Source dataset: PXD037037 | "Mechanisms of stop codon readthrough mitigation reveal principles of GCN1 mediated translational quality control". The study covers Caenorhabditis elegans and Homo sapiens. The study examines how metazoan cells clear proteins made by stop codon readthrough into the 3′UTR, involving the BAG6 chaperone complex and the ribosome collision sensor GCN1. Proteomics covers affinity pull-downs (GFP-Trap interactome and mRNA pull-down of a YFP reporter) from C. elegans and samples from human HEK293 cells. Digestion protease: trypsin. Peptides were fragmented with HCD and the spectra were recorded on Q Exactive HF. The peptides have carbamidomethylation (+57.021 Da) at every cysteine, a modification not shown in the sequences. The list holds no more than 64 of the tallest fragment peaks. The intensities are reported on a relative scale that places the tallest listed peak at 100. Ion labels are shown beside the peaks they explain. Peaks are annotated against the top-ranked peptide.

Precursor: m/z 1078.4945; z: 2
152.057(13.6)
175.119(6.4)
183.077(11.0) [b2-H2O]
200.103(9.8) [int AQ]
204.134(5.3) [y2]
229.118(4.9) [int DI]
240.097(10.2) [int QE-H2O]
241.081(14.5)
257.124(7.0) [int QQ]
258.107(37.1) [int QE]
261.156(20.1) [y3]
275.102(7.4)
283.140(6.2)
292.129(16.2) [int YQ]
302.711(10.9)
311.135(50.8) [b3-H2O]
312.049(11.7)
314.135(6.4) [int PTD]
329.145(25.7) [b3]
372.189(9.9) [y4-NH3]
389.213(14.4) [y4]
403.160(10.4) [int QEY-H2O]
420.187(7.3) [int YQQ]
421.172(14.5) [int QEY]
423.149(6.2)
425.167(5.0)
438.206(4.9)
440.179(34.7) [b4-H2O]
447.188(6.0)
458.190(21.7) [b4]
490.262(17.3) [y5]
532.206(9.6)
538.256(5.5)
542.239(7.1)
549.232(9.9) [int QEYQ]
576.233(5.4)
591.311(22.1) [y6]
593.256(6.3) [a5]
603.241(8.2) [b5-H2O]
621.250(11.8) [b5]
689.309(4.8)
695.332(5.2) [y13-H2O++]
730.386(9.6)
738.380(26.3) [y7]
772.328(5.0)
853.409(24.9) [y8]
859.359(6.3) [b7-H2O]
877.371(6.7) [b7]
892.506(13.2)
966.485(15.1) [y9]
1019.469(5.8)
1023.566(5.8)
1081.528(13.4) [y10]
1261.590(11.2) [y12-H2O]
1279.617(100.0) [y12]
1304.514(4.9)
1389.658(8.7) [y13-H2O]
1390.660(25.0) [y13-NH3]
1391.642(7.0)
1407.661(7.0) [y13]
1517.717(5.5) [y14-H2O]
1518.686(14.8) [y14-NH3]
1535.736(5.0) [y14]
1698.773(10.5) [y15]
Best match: EAQEYQQPTDIDFTTQGGK
Match confidence: fairly confident
Other candidates: EQAEYQQPTDIDFTTQGGK (doubtful)
PTMs: none
Elemental formula: C92H138N24O36
Monoisotopic mass: 2154.9706 Da
Mass error: +1.8 ppm
Backbone bonds with an ion: 14 of 18
Organism: Caenorhabditis elegans
Precursor neutral mass: 2154.974 Da
Peptide ends: one end was not made by the enzyme
Order taken from the database: E1-Q3, P8-T9, G18-K19